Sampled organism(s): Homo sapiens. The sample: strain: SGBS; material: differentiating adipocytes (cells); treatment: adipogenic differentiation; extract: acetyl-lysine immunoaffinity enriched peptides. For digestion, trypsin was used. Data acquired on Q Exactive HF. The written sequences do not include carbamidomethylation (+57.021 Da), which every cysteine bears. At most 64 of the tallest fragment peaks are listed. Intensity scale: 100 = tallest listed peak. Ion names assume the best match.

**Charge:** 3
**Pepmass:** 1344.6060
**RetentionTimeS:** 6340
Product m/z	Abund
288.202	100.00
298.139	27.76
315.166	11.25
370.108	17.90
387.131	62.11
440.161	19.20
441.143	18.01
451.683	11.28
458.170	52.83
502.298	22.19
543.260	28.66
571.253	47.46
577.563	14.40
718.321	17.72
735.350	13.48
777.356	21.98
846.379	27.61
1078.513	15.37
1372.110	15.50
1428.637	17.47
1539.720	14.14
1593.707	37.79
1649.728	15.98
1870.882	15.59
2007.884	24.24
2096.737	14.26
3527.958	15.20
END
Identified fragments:
mz,ion
288.202,y2 +IR
502.298,y4 +VD
777.356,y6 +CD
1078.513,y8 +MK(ac)
1539.720,y12
1870.882,y15 +ETT
1593.707,y27(2+)
387.131,b3 +CPE
458.170,b4 +A
571.253,b5 +L
718.321,b6 +F
846.379,b7 +Q
440.161,b4-18
2007.884,b18-17
543.260,a5
298.139,int. PEA
315.166,int. NSI
Leading candidate: CPEALFQPSFLGMESCGIHETTFNSIMK(ac)CDVDIR 0.90
Molecular formula: C173H267N45O56S5
Precursor mass error: -1.7 ppm
Matched intensity: 78%
Cleavages seen: 11 of 33
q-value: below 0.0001
Neutral mass: 4030.796 Da
Order not fixed by the main ion series: C1-E3, P8-H19, E20-T22, F23-I26, M27-K28, C29-D30, V31-D32, I33-R34